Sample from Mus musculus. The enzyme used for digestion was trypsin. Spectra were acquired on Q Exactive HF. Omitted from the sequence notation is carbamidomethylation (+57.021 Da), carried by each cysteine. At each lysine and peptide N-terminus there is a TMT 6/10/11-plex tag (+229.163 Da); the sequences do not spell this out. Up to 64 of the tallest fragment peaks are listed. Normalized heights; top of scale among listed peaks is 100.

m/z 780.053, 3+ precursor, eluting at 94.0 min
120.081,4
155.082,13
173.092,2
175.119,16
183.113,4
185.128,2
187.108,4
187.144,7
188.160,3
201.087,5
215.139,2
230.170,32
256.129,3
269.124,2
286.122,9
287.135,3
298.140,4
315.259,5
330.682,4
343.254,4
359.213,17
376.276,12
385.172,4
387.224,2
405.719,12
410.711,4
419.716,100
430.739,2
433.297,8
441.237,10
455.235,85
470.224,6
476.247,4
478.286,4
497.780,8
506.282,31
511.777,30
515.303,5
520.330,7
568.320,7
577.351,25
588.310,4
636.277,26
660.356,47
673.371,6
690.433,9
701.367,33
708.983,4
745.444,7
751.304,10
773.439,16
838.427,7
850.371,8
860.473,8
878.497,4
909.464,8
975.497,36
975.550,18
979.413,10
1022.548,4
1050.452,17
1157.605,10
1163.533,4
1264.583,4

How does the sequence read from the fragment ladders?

Precursor neutral mass is 2337.137 Da (m/z 780.053, charge state 3+).

Here is the y series, read from the C-terminus and starting from water plus a proton (19.018):
y1 175.119: +156.101 = R
y 476.247: +301.128 = unidentified residues
y 636.277: +160.030 = C(+57.02)
y 751.304: +115.027 = D
y 850.371: +99.067 = V
y 979.413: +129.042 = E
y 1050.452: +71.039 = A
y 1163.533: +113.081 = L/I
y 1264.583: +101.050 = T
Between the last y ion and the whole peptide (MH+): 1073.56 = unidentified residues

We read the b series from the N-terminus, starting from a proton (1.007):
b1 359.213: +358.206 = E with the terminal +229.16
b2 506.282: +147.069 = F
b4 660.356: +154.074 = a gap that fits G + P (order open)
b5 773.439: +113.083 = L/I
b6 860.473: +87.034 = S
b7 975.497: +115.024 = D

Given the precursor mass, the b ion at 975.497 and the y ion at 1264.583 break bonds that are 99.07 apart: V

Combined: EF[154.074 Da]LSDVTLAEVDC[301.128 Da]R. These steps give only the mass of each gap. I and L are not distinguished.

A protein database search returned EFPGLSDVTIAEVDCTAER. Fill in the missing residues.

Gap 154.074 -> PG (154.074)
Gap 301.128 -> TAE (301.127)
Its calculated mass is 2337.136 Da, and the precursor gives 2337.137.

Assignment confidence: 99%
What each peak is: {"120.081": "imm. F", "175.119": "y1", "230.170": "cleaved tag", "287.135": "y2-NH3", "359.213": "b1", "470.224": "PGLSD internal", "476.247": "y4", "478.286": "a2", "506.282": "b2", "636.277": "y5", "660.356": "b4", "745.444": "a5", "751.304": "y6", "773.439": "b5", "850.371": "y7", "860.473": "b6", "975.497": "b7", "979.413": "y8", "1050.452": "y9", "1157.605": "b9-H2O", "1163.533": "y10", "1264.583": "y11"}
Likely interfering peptide: VGEGEHAILLLPGMLGSGK, charge 3, m/z 779.45; its peaks: y1 376.276, y2 433.297, b3 515.303, y3 520.330, y4 577.351, y5 690.433, b5 701.367, b6 838.427, y7 878.497, b7 909.464, y8 975.550, b8 1022.548